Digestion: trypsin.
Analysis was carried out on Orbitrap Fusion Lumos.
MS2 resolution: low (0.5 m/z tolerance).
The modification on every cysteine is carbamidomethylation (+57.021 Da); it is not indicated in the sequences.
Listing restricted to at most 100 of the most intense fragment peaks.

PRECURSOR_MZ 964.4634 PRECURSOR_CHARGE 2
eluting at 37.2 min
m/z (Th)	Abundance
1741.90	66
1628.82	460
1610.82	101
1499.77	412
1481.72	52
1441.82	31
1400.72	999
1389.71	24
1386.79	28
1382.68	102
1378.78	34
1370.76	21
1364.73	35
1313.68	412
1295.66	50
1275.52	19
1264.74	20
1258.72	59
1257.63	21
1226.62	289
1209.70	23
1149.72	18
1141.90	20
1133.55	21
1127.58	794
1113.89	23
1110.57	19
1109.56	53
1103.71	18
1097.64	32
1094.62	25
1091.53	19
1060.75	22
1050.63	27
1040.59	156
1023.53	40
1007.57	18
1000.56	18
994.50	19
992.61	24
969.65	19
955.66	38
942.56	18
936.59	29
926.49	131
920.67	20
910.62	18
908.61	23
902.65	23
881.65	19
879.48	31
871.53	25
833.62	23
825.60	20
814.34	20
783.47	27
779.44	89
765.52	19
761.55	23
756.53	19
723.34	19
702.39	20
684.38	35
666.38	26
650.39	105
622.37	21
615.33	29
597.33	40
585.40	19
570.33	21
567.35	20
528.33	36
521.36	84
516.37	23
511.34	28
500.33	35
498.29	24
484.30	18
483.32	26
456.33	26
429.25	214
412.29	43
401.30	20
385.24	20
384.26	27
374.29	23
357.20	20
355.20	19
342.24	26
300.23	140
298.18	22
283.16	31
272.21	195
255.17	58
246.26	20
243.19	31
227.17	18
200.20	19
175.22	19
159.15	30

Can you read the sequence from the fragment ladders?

The precursor, m/z 964.4634 with charge state 2+, has neutral mass 1926.912 Da.

From the C-terminus, the y series, with water plus one proton (19.018) as its origin:
y1 175.22: +156.20 = R
y2 246.26: +71.04 = A
y3 374.29: +128.03 = K/Q
y4 521.36: +147.07 = F
y5 650.39: +129.03 = E
y6 779.44: +129.05 = E
y7 926.49: +147.05 = F
y8 1040.59: +114.10 = N
y9 1127.58: +86.99 = S
y10 1226.62: +99.04 = V
y11 1313.68: +87.06 = S
y12 1400.72: +87.04 = S
y13 1499.77: +99.05 = V
y14 1628.82: +129.05 = E
y15 1741.90: +113.08 = L/I
MH+ exceeds the last y ion by 186.02, corresponding to W

b ladder from the N-terminus, baseline proton = 1.007:
b2 300.23: +299.22 = a gap consistent with L/I + W
b3 429.25: +129.02 = E
b4 528.33: +99.08 = V
b5 615.33: +87.00 = S
b6 702.39: +87.06 = S

Sequence matched: WLEVSSVSNFEEFQAR (theoretical mass 1926.911 Da). Note that the steps do not separate L from I or K from Q.

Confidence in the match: 99%
Interpreted peaks: 1400.72 [y12], 1127.58 [y9], 1628.82 [y14], 1499.77 [y13], 1313.68 [y11], 1226.62 [y10], 429.25 [b3], 272.21 [a2], 1040.59 [y8], 300.23 [b2], 926.49 [y7], 650.39 [y5], 1382.68 [y12-H2O], 1610.82 [y14-H2O], 779.44 [y6], 521.36 [y4], 1741.90 [y15], 1109.56 [y9-H2O], 1481.72 [y13-H2O], 1295.66 [y11-H2O], 412.29 [b3-NH3], 1023.53 [y8-NH3], 597.33 [b5-H2O], 955.66 [parent-H2O^2+], 528.33 [b4], 684.38 [b6-H2O], 500.33 [a4], 283.16 [b2-NH3], 615.33 [b5], 783.47 [b7-H2O], 1389.71 [b12-H2O], 1209.70 [y10-NH3], 374.29 [y3], 702.39 [b6], 357.20 [y3-NH3], 401.30 [a3], 246.26 [y2], 175.22 [y1]